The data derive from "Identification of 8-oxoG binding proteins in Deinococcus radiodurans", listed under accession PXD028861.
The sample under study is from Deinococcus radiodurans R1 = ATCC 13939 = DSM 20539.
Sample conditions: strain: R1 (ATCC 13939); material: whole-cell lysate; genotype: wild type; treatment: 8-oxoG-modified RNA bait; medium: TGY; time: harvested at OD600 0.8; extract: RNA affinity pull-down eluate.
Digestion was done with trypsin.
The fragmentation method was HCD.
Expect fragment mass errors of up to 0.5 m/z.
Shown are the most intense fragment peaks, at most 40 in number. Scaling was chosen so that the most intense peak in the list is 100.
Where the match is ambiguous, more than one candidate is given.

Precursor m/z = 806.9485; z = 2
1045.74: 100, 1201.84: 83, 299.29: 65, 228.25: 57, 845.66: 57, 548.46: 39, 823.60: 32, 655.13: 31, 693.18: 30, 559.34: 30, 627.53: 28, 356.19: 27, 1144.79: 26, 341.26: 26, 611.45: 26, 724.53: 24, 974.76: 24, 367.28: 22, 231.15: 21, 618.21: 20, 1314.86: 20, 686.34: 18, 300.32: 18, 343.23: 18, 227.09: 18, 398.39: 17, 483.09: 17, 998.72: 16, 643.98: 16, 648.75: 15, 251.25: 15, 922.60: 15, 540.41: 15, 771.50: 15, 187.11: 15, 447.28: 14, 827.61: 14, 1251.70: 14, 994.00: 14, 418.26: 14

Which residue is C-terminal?
Lysine (K)

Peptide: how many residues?
It has 17 residues.

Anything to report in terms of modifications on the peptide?
None.

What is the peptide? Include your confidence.
- INALGVAEPTVTVSGGK [0.99]

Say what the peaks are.
y5 447.28 | y6 548.46 | y9 845.66 | y10 974.76 | y11 1045.74 | y12 1144.79 | y13 1201.84 | y14 1314.86 | b2 228.25 | b3 299.29 | y9-H2O 827.61 | a6 540.41 | a7 611.45

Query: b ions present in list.
b2 and b3.

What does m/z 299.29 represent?
m/z 299.29 represents b3, namely the first 3 residues (INA), charge 1+.